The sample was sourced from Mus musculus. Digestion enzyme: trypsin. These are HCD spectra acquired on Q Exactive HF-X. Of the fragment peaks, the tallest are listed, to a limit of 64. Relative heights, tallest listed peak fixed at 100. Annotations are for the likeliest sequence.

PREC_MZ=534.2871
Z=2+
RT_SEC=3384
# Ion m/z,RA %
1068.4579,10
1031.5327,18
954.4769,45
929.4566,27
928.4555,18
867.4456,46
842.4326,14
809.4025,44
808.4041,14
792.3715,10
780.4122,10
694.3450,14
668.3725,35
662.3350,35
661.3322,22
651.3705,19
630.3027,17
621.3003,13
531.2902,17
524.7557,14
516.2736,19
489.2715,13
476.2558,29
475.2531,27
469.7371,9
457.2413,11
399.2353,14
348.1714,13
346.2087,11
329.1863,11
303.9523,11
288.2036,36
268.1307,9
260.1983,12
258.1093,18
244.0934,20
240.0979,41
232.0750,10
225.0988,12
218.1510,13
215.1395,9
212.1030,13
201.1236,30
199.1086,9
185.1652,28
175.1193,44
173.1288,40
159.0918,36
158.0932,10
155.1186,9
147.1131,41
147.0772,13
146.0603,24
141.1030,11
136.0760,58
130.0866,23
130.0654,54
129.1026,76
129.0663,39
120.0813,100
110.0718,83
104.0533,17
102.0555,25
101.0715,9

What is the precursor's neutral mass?
Multiplying (m/z − 1.00728) by 2 gives a neutral mass of 1066.560 Da.

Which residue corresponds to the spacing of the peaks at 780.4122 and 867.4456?
Observed difference: 87.0334. Matching residue: serine (S). Residue mass: 87.0320.

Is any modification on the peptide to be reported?
None.

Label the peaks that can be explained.
y1 +K = 147.1131 | y2 +I = 260.1983 | y5 +YEV = 651.3705 | y6 +E = 780.4122 | y7 +S = 867.4456 | y8 +S = 954.4769 | b2 +LS = 201.1236 | y1-H2O = 129.1026 | y1-NH3 = 130.0866 | a2 = 173.1288 | imm E = 102.0555 | imm Y = 136.0760

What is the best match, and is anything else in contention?
#1 LSSEYEVIK (0.99)
Probable second peptide in the scan: EQFWEQAK [z=2] - y2 = 218.1510 | b2 = 258.1093 | y3 = 346.2087 | y4 = 475.2531 | y5 = 661.3322 | y6 = 808.4041